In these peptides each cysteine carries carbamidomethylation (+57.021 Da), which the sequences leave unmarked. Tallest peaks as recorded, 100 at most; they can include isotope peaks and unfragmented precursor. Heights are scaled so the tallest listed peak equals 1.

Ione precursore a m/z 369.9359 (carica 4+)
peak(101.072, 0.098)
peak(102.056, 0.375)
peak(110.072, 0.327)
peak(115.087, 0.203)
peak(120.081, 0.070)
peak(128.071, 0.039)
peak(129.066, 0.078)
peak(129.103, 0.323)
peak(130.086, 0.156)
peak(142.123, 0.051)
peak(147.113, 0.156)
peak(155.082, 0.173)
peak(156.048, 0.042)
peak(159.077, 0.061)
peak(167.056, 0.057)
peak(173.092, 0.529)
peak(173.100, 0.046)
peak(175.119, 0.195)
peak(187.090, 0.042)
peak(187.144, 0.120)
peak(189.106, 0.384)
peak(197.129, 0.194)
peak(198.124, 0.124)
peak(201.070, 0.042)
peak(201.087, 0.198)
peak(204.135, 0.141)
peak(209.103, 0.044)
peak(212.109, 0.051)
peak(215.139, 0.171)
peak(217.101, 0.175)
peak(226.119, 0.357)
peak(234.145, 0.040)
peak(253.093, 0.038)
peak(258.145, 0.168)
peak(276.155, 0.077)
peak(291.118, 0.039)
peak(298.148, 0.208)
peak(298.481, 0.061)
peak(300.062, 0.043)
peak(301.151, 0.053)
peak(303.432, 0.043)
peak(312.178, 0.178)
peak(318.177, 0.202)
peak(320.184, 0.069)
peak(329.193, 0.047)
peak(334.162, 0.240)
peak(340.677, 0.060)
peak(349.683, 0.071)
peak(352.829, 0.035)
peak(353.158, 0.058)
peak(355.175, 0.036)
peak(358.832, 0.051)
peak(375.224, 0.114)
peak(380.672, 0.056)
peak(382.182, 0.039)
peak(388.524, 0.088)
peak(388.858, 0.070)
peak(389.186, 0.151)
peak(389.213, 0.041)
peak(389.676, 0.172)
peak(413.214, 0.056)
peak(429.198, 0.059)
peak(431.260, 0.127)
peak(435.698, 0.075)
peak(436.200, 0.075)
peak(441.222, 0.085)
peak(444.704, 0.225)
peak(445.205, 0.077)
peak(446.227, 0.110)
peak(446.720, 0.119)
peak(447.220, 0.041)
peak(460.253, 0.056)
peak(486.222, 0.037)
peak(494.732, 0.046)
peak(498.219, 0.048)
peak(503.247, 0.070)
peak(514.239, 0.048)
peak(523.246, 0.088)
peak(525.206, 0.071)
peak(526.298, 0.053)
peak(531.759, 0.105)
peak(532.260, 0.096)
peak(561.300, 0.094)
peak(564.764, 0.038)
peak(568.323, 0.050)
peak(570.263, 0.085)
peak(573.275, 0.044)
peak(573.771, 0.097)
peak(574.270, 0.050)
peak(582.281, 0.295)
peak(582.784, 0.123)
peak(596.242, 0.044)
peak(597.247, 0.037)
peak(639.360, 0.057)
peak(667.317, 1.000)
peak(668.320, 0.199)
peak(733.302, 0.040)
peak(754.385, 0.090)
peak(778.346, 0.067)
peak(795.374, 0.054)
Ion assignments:
* 147.11 = y1+
* 204.14 = y2+
* 318.18 = y3+
* 431.26 = y4+
* 568.32 = y5+
* 639.36 = y6+
* 320.18 = y6++
* 754.39 = y7+
* 446.23 = y8++
* 503.25 = y9++
* 531.76 = y10++
* 582.28 = y11++
* 388.52 = y11+++
* 201.09 = b2+
* 129.10 = y1-H2O+
* 130.09 = y1-NH3+
* 301.15 = y3-NH3+
* 276.16 = y5-NH3++
* 494.73 = y9-NH3++
* 523.25 = y10-NH3++
* 573.28 = y11-H2O++
* 573.77 = y11-NH3++
* 173.09 = a2+
* 102.06 = immonium E
* 110.07 = immonium H
* 388.86 = y11+++ iso1
* 532.26 = y10++ iso1
* 574.27 = y11-NH3++ iso1
* 582.78 = y11++ iso1
Candidate: AEITGNHDAHLNGK (confidence 99%)
Monoisotopic mass: 1475.7117 Da
Error: +1.9 ppm
Matched intensity: 36%
Bond coverage: 12 of 13
Observed mass: 1475.714 Da

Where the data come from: Proteolysis was carried out with trypsin. Which instrument? Q Exactive HF-X.